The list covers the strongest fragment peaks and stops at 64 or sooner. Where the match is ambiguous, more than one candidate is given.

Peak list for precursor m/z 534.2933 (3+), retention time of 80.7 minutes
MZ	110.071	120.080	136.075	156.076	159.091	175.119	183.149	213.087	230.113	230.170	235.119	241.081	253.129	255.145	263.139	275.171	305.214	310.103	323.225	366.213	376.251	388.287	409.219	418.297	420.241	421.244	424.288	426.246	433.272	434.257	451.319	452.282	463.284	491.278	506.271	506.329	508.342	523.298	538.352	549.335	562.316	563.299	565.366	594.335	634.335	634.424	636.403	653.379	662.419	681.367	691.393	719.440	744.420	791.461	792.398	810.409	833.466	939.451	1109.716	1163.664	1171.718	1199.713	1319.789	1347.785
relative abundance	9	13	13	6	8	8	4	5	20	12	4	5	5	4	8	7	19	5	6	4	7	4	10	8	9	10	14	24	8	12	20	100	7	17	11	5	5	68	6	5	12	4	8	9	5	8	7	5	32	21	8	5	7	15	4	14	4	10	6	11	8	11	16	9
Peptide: [+304.2071]-FPLEESAPPGPR (prob. 99%)
Molecular formula: C67[13C]7H114N16[15N]2O21; Calculated monoisotopic mass: 1599.8581 Da; Error: -0.0 ppm; Cleavages seen: 9 of 11; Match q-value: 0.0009; Order not fixed by the main ion series: P9-P11
Annotation:
Imm-F: 120.080
y(1): 175.119
y(2)-NH3: 255.145
intact tag: 305.214
y(4)-NH3: 409.219
a(1): 424.288
y(4): 426.246
b(1): 452.282
y(5)-NH3: 506.271
y(5): 523.298
b(2): 549.335
y(6): 594.335
a(3): 634.424
b(3): 662.419
y(7): 681.367
b(4): 791.461
y(8)-H2O: 792.398
y(8): 810.409
y(9): 939.451

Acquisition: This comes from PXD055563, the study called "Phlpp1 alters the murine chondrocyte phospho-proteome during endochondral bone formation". Sample: Mus musculus. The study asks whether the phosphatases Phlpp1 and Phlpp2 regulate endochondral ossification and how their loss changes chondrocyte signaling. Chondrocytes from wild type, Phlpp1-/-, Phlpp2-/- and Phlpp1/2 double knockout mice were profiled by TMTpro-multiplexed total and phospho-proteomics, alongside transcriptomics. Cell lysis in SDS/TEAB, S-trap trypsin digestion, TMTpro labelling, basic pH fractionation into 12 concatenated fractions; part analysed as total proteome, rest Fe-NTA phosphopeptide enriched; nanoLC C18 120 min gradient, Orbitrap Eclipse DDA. The enzyme used for digestion was trypsin.